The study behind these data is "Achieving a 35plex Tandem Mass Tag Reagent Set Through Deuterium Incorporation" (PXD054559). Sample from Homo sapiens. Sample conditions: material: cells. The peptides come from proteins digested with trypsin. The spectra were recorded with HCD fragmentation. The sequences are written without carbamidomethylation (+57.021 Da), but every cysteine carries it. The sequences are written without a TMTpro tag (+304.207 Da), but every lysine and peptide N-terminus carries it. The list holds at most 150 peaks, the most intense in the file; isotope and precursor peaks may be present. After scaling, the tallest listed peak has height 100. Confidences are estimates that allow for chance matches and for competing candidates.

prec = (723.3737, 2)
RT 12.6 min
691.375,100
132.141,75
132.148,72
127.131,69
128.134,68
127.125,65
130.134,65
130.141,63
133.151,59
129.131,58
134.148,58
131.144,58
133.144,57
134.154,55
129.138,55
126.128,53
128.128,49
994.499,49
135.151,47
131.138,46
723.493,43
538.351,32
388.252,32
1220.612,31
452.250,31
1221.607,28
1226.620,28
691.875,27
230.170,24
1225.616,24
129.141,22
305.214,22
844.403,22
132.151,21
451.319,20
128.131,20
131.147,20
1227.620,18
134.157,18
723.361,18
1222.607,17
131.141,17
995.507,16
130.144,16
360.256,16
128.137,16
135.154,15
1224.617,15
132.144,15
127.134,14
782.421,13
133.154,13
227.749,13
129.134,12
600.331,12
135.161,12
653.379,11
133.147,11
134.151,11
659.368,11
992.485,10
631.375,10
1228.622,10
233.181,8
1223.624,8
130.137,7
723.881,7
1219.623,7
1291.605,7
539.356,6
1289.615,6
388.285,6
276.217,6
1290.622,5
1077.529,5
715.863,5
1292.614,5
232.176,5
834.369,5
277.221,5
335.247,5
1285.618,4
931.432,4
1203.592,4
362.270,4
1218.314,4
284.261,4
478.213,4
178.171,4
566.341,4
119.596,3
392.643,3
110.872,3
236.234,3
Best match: M(ox)PDEDSK
Confidence in the match: secure, 99%
Other contenders: none in contention
Molecular formula: C48[13C]14H102N10[15N]4O22S
Calculated monoisotopic mass: 1444.7365 Da
Precursor mass error: -2.5 ppm
Share of listed intensity explained: 78%
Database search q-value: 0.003
Organism: Homo sapiens
Measured neutral mass: 1444.733 Da
Order not shown by the fragments: P2-D3
What each peak is:
mz,ion
451.319,y1
538.351,y2
653.379,y3
782.421,y4
994.499,y6
452.250,b1
600.331,b3-CH4SO
844.403,b5-CH4SO
931.432,b6-CH4SO
691.375,parent-CH4SO^2+
305.214,intact tag
126.128,tag reporter
127.125,tag reporter
127.131,tag reporter
127.134,tag reporter
128.128,tag reporter
128.131,tag reporter
128.134,tag reporter
128.137,tag reporter
129.131,tag reporter
129.134,tag reporter
129.138,tag reporter
129.141,tag reporter
130.134,tag reporter
130.137,tag reporter
130.141,tag reporter
130.144,tag reporter
131.138,tag reporter
131.141,tag reporter
131.144,tag reporter
131.147,tag reporter
132.141,tag reporter
132.144,tag reporter
132.148,tag reporter
132.151,tag reporter
133.144,tag reporter
133.147,tag reporter
133.151,tag reporter
133.154,tag reporter
134.148,tag reporter
134.151,tag reporter
134.154,tag reporter
134.157,tag reporter
135.151,tag reporter
135.154,tag reporter
135.161,tag reporter
539.356,y2 isotope
691.875,parent-CH4SO^2+ isotope
995.507,y6 isotope